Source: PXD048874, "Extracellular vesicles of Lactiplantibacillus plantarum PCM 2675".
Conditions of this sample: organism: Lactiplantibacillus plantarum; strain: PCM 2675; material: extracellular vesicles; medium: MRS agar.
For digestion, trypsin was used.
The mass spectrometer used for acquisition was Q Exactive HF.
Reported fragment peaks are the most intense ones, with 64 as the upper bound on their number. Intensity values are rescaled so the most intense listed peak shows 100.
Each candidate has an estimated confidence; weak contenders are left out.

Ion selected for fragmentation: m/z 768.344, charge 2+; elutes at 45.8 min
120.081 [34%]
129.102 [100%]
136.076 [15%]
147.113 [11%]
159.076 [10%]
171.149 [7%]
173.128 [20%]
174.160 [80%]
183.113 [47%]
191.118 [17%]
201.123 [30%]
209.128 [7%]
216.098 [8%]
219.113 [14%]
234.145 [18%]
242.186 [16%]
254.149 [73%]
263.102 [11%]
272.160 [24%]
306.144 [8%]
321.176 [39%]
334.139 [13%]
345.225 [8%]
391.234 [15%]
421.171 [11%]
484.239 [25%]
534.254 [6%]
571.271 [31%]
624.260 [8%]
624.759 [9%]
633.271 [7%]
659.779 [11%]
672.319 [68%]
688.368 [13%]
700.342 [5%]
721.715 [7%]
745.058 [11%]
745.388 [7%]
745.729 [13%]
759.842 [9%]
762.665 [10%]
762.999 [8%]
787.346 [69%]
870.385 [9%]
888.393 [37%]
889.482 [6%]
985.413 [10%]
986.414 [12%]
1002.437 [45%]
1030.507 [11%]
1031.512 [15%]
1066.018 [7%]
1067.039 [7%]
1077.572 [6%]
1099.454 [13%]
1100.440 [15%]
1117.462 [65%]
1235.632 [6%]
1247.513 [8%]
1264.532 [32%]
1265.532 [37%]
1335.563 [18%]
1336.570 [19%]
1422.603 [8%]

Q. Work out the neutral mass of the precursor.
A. 1534.673 Da. Working: subtract the proton mass 1.00728 from the m/z, then multiply by 2.

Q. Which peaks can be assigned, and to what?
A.
m/z 147.113: y1 +K
m/z 234.145: y2 +S
m/z 321.176: y3 +S
m/z 484.239: y4 +Y
m/z 571.271: y5 +S
m/z 672.319: y6 +T
m/z 787.346: y7 +N[Deamidated]
m/z 888.393: y8 +T
m/z 1002.437: y9 +N
m/z 1117.462: y10 +D
m/z 1264.532: y11 +F
m/z 1335.563: y12 +A
m/z 1422.603: y13 +S
m/z 201.123: b2 +LS
m/z 272.160: b3 +A
m/z 534.254: b5 +FD
m/z 129.102: y1-H2O
m/z 870.385: y8-H2O
m/z 985.413: y9-NH3
m/z 1099.454: y10-H2O
m/z 1100.440: y10-NH3
m/z 1247.513: y11-NH3
m/z 624.260: y11-NH3²⁺
m/z 659.779: y12-NH3²⁺
m/z 183.113: b2-H2O
m/z 254.149: b3-H2O
m/z 173.128: a2
m/z 159.076: SA internal
m/z 191.118: AF-CO internal
m/z 216.098: NT internal
m/z 219.113: AF internal
m/z 263.102: FD internal
m/z 306.144: SAF internal
m/z 334.139: AFD internal
m/z 421.171: SAFD internal
m/z 120.081: F immonium
m/z 136.076: Y immonium
m/z 624.759: y11-NH3²⁺ iso1
m/z 986.414: y9-NH3 iso1
m/z 1265.532: y11 iso1
m/z 1336.570: y12 iso1

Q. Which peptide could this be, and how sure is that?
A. LSAFDNTN[Deamidated]TSYSSK
Confidence: high